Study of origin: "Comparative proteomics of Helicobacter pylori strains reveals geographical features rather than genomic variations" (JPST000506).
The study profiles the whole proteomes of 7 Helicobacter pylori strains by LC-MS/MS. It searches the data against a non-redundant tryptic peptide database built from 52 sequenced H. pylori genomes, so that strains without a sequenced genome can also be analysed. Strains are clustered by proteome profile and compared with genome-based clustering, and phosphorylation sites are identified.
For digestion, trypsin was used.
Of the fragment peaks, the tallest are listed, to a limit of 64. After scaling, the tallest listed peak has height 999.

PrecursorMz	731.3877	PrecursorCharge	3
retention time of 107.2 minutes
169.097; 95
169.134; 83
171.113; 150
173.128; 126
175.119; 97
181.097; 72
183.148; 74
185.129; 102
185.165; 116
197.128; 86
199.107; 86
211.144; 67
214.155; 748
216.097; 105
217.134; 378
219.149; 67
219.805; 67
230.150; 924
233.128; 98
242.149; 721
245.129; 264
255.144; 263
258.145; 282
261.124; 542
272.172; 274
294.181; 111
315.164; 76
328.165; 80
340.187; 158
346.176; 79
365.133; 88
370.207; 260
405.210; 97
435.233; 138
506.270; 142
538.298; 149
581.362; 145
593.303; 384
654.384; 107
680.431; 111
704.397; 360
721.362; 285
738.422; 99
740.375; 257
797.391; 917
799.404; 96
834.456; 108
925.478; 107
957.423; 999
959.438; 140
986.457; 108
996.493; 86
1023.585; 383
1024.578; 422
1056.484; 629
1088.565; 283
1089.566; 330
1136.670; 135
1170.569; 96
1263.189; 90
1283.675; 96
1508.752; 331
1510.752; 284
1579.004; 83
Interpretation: (cam)-IAQSVKPEIIVC(cam)GFSAYPR
Match probability: 90%
Modifications: carbamidomethylation on the N-terminus and carbamidomethylation on C12; Molecular formula: C99H158N26O28S; Share of listed intensity explained: 56%; Backbone bonds with an ion: 14 of 18; Observed mass: 2191.141 Da; Residues whose order the peaks leave open: S4-K6, P7-I9
Interpreted peaks: b1 = 171.113 | y1 = 175.119 | a2 = 214.155 | QS internal = 216.097 | YP-CO internal = 233.128 | b2 = 242.149 | y4-NH3²⁺ = 245.129 | y2-NH3 = 255.144 | YP internal = 261.124 | y2 = 272.172 | QSV internal = 315.164 | PEI internal = 340.187 | b3 = 370.207 | y3 = 435.233 | y4 = 506.270 | b5-H2O = 538.298 | y5 = 593.303 | y6 = 740.375 | y7 = 797.391 | y8 = 957.423 | b9 = 1023.585 | y9 = 1056.484 | b10 = 1136.670 | y13 = 1508.752